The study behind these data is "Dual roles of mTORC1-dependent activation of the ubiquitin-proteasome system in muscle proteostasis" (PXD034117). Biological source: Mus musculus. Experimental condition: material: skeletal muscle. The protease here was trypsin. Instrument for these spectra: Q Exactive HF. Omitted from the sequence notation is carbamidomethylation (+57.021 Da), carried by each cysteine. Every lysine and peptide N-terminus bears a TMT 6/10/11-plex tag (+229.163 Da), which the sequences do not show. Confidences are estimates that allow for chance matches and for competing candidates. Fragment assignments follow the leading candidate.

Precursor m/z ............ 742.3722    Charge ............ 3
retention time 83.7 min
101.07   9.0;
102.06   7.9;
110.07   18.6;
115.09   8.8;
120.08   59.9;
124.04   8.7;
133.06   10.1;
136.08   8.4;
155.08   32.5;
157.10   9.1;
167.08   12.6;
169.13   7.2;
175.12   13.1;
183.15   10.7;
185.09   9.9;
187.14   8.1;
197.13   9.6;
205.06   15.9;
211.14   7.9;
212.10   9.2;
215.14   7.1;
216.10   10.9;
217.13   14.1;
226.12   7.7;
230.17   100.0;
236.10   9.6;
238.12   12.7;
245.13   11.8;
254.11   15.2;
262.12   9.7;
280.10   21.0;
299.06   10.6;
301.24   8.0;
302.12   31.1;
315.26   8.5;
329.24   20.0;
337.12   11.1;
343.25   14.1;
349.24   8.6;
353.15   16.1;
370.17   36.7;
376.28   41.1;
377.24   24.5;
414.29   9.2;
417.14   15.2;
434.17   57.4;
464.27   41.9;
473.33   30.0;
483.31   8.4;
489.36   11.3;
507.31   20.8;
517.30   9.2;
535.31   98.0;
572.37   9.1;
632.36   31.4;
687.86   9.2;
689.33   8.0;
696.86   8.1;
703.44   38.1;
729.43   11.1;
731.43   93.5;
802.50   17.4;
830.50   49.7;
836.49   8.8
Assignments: imm F at 120.08; y1 at 133.06; int(GP) at 155.08; int(PS-CO) at 157.10; int(PS-H2O) at 167.08; int(PV-CO) at 169.13; int(PS) at 185.09; int(PV) at 197.13; int(GM(ox)) at 205.06; int(GGP) at 212.10; y2-CH4SO at 216.10; int(GPA) at 226.12; cleaved tag at 230.17; int(FN) at 262.12; y2 at 280.10; int(PGM(ox)) at 302.12; y3 at 337.12; a1 at 349.24; y4-CH4SO at 370.17; b1 at 377.24; y4-NH3 at 417.14; y4 at 434.17; b2 at 464.27; a3 at 507.31; b3-H2O at 517.30; b3 at 535.31; b4 at 632.36; a5 at 703.44; b5 at 731.43; a6 at 802.50; b6 at 830.50
Sequence: FSAPVVPSSFNFGGPAPGM(ox)N - 99%
Modifications: oxidation on M19; Backbone bonds with an ion: 10 of 19; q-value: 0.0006; Protein: Importin-7 (Ipo7, Q9EPL8); Position in protein: 1019-1038; Order not fixed by the main ion series: P7-A16